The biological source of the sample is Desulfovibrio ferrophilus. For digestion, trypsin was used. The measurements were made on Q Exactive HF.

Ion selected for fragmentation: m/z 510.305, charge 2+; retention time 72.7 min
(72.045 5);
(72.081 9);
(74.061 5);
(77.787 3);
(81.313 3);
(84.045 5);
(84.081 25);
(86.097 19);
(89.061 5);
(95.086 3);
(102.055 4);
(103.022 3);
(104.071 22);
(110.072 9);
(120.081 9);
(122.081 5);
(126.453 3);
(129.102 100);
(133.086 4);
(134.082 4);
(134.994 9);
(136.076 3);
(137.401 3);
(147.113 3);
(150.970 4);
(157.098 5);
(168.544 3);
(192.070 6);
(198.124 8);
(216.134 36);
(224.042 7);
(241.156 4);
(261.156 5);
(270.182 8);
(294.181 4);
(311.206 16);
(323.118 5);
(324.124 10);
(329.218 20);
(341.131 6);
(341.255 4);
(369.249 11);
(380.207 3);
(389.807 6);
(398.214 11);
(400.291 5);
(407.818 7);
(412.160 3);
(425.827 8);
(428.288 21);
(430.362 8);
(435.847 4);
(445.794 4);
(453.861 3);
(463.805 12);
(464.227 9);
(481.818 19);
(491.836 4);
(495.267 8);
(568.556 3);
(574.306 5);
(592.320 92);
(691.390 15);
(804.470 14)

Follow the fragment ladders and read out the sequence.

Since the precursor at m/z 510.305 has charge 2+, its neutral mass is 1018.595 Da.

Reading from the C-terminal end, the y series starts at water plus a proton (19.018):
y1 147.113: +128.095 = K
y ion 261.156: +114.043 = tentatively N, or G + G
y ion 398.214: +137.058 = H
y ion 495.267: +97.053 = P
y ion 592.320: +97.053 = P
y ion 691.390: +99.070 = V
y ion 804.470: +113.080 = L/I
Gap between the last y ion and the whole peptide (MH+): 215.13 = possibly K + S

Beginning at a proton (1.007), read the b ions from the N-terminus:
b2 216.134: +215.127 = possibly K + S
b3 329.218: +113.084 = L/I
b4 428.288: +99.070 = V

Partial sequence: {215.127}LVPPH{114.043}K. Any L could be I.

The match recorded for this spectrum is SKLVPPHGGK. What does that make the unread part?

SK weighs 215.127, for the gap of 215.127.
GG weighs 114.043, for the gap of 114.043.
The peptide's calculated mass is 1018.592 Da.

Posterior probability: 0.99
Peaks accounted for:
mz,ion
72.08,immonium V
84.08,immonium K-NH3
86.10,immonium L/I
110.07,immonium H
129.10,y1-H2O
147.11,y1
198.12,b2-H2O
216.13,b2
261.16,y3
294.18,int VPP
311.21,b3-H2O
329.22,b3
341.26,int KLV
380.21,y4-H2O
398.21,y4
400.29,a4
428.29,b4
495.27,y5
592.32,y6
691.39,y7
804.47,y8